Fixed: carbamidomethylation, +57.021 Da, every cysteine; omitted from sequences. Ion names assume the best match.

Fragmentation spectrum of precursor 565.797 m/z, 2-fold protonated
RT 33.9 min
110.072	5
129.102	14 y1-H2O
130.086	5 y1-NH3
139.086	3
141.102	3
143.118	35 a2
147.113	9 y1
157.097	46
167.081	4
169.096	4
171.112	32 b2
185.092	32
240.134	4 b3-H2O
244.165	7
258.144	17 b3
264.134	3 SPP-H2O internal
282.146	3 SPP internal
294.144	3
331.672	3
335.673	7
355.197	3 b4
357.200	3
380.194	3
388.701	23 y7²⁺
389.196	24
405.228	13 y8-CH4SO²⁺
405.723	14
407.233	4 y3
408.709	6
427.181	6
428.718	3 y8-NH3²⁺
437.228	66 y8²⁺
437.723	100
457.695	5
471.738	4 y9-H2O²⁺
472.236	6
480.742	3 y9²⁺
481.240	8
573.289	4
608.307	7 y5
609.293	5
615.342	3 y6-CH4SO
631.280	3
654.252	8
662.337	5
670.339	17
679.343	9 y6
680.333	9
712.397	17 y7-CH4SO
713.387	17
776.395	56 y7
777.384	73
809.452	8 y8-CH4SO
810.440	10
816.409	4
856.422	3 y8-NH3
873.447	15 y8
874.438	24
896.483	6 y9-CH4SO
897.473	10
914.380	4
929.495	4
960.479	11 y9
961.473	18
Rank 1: AVSPPASNM[+15.9949]LK (confidence 99%)
Mods: oxidation on M9; Elemental formula: C48H83N13O16S; Explained intensity: 42%; Backbone bonds with an ion: 7 of 10; Organism: Homo sapiens; Measured neutral mass: 1129.579 Da

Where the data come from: Species: Homo sapiens. Peptides were produced with trypsin as the protease. Peptide fragmentation: HCD.